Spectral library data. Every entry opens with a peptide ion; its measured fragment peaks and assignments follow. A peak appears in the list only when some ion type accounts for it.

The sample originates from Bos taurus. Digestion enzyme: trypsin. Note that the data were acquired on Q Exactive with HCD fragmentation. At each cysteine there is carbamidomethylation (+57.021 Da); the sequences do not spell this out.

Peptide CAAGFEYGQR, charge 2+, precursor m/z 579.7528
- 175.119 | 157 y1;
- 204.080 | 625 a2;
- 232.075 | 425 b2;
- 303.112 | 354 b3;
- 360.134 | 62 b4;
- 360.199 | 115 y3;
- 570.748 | 55 prec-H2O(2+);
- 634.294 | 47 y5-H2O;
- 652.302 | 246 y5;
- 799.377 | 214 y6;
- 856.395 | 634 y7;
- 927.432 | 999 y8;
- 998.465 | 107 y9
Est. probability: 99%

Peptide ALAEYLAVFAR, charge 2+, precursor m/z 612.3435
- 157.133 | 799 a2;
- 173.092 | 79 internal-AE-CO;
- 175.118 | 185 y1;
- 185.128 | 702 b2;
- 201.087 | 262 internal-AE;
- 246.155 | 74 y2;
- 256.165 | 327 b3;
- 293.113 | 57 internal-EY;
- 314.170 | 70 internal-LAE;
- 357.213 | 89 a4;
- 364.151 | 172 internal-AEY;
- 385.207 | 141 b4;
- 393.224 | 284 y3;
- 477.234 | 79 internal-LAEY;
- 492.294 | 245 y4;
- 548.270 | 90 b5;
- 563.329 | 785 y5;
- 676.414 | 750 y6;
- 839.477 | 928 y7;
- 950.506 | 59 y8-H2O;
- 968.519 | 572 y8;
- 1039.558 | 999 y9
Est. probability: 99%

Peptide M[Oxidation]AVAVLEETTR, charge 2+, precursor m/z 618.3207
- 175.119 | 514 y1;
- 191.085 | 299 a2;
- 219.079 | 761 b2;
- 318.146 | 641 b3;
- 748.385 | 999 y6;
- 847.442 | 456 y7;
- 918.480 | 812 y8;
- 1017.554 | 513 y9
Est. probability: 99%